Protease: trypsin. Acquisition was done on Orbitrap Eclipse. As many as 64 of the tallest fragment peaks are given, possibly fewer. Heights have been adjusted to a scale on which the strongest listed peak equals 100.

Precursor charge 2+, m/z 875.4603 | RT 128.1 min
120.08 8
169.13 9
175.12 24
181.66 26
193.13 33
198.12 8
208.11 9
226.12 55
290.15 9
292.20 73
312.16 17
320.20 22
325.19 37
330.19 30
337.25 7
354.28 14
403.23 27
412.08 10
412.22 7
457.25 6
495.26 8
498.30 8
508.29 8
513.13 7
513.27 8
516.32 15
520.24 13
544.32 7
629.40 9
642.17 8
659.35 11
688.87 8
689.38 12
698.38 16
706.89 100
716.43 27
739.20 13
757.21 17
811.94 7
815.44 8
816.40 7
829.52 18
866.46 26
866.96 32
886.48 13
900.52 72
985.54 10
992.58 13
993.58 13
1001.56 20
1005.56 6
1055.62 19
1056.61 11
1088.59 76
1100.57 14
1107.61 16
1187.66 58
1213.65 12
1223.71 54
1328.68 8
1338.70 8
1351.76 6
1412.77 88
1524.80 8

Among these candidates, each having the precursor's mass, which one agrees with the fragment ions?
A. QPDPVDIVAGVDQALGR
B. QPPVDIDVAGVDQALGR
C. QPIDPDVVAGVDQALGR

QPPVDIDVAGVDQALGR, candidate B.

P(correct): 98%
Interpreted peaks: 175.12 -> y1; 198.12 -> a2; 208.11 -> b2-H2O; 226.12 -> b2; 520.24 -> b5-NH3; 544.32 -> y5; 659.35 -> y6; 815.44 -> y8; 866.46 -> precursor-H2O++; 866.96 -> precursor-NH3++; 886.48 -> y9; 985.54 -> y10; 1100.57 -> y11; 1213.65 -> y12; 1328.68 -> y13; 1524.80 -> y15